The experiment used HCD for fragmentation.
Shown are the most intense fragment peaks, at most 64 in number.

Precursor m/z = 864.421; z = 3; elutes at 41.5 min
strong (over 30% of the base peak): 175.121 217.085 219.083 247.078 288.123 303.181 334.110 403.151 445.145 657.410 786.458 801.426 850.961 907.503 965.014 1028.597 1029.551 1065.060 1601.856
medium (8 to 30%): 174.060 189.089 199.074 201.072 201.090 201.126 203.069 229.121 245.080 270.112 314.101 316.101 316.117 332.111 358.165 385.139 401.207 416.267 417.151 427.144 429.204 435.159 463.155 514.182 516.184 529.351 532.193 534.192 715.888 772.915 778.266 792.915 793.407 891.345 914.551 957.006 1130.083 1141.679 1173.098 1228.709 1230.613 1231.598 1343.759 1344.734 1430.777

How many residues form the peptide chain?
Residue count: 23.

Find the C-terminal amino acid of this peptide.
That is arginine (R).

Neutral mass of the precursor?
In daltons, 2590.241, from (m/z − 1.00728) × 3.

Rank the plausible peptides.
MDSEAEDLVGNSDSLNKEQLIQR [0.99]

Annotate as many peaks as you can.
y(1) 175.121
int. SE-CO 189.089
int. SE-H2O 199.074
int. EA 201.090
int. SL 201.126
int. DS 203.069
int. SE 217.085
a(2) 219.083
int. DL 229.121
int. ED 245.080
b(2) 247.078
int. SEA-H2O 270.112
int. SEA 288.123
y(2) 303.181
int. DSE-H2O 314.101
b(3)-H2O 316.101
int. AED 316.117
int. DSE 332.111
b(3) 334.110
int. EDL 358.165
int. DSEA 403.151
y(3) 416.267
int. AEDL 429.204
a(4) 435.159
b(4)-H2O 445.145
b(4) 463.155
b(5)-H2O 516.184
y(4) 529.351
b(5) 534.192
y(5) 657.410
y(12)(2+) 715.888
y(13)(2+) 772.915
b(7) 778.266
y(6) 786.458
y(14)-NH3(2+) 792.915
y(14)(2+) 801.426
y(15)(2+) 850.961
b(8) 891.345
y(16)(2+) 907.503
y(7) 914.551
y(17)(2+) 965.014
y(8) 1028.597
y(19)(2+) 1065.060
y(9) 1141.679
y(21)(2+) 1173.098
y(10) 1228.709
y(22)(2+) 1230.613
y(12) 1430.777
y(14) 1601.856

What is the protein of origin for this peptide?
Golgin subfamily A member 4 (GOLGA4, Q13439), residues 120 to 142.